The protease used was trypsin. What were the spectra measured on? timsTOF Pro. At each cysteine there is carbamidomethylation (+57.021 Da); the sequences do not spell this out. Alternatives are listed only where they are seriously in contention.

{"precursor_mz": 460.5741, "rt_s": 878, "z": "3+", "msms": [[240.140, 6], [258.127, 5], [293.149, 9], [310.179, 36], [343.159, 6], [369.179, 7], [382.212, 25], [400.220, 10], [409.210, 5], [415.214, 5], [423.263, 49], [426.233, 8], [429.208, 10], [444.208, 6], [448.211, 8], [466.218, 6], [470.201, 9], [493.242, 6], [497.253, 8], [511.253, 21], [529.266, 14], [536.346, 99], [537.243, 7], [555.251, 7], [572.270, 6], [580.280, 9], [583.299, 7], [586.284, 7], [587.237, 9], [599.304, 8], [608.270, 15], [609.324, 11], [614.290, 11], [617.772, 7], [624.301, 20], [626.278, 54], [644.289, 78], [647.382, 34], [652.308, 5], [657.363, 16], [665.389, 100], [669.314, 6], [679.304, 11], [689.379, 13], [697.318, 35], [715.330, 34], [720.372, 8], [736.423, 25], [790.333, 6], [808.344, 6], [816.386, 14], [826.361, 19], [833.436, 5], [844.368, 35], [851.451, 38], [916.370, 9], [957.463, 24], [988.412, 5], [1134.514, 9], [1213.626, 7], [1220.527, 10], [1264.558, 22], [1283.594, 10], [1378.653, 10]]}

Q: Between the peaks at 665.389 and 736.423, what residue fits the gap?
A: For a gap of 71.034, the match is alanine (A), with residue mass 71.037.

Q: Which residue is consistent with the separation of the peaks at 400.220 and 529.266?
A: A residue mass of 129.043, that of glutamate (E), matches the observed gap of 129.046.

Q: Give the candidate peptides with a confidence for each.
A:
#1 EKAAEDAELIYK 99%

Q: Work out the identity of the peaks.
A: 293.149 = y2-NH3+; 310.179 = y2+; 382.212 = b4-H2O+; 400.220 = b4+; 423.263 = y3+; 426.233 = y7++; 511.253 = b5-H2O+; 529.266 = b5+; 536.346 = y4+; 626.278 = b6-H2O+; 644.289 = b6+; 647.382 = y5-H2O+; 665.389 = y5+; 697.318 = b7-H2O+; 715.330 = b7+; 736.423 = y6+; 826.361 = b8-H2O+; 833.436 = y7-H2O+; 844.368 = b8+; 851.451 = y7+; 957.463 = b9+

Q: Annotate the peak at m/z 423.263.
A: Ion y3+ is the peak at m/z 423.263: the last 3 residues (IYK), charge 1+.

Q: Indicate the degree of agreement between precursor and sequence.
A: Error +1.8 ppm vs. calculated m/z 460.5733.

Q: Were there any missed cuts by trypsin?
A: 1 missed: after K2.